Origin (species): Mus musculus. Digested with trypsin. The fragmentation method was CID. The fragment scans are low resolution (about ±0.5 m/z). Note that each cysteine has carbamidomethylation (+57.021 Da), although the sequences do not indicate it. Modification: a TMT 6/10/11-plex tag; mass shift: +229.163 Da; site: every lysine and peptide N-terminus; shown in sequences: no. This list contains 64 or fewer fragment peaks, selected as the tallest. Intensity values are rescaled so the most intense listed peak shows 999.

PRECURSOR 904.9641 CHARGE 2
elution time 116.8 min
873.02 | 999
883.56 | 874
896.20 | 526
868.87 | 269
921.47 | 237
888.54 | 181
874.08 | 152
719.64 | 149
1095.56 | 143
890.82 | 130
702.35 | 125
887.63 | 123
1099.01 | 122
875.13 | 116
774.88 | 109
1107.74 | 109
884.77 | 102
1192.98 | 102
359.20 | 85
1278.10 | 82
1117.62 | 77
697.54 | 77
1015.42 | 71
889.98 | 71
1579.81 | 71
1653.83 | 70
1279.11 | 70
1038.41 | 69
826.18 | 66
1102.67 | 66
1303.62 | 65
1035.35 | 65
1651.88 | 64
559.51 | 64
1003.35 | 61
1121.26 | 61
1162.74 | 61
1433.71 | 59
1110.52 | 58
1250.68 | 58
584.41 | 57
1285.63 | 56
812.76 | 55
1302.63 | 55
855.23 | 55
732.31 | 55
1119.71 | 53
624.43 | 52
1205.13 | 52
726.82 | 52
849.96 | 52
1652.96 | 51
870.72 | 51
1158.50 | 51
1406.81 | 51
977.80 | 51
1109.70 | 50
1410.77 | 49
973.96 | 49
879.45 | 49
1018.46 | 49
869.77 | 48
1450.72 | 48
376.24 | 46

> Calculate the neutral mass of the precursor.
By the relation M = (m/z − 1.00728) × 2, M is 1807.914 Da.

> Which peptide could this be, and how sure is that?
EFSVNDLSESSIPR [0.99]

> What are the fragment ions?
precursor-H2O++ (896.20), b6 (921.47), y8 (888.54), b1 (359.20), y10 (1117.62), y12 (1303.62), y13-NH3 (1433.71), b9 (1250.68), y12-H2O (1285.63), b11-H2O (1406.81), y13 (1450.72)

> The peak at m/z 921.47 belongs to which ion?
m/z: 921.47 | Ion: b6 | Description: the first 6 residues (EFSVND), charge 1+

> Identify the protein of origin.
Motile sperm domain-containing protein 2 (Mospd2, Q9CWP6), residues 74 to 87.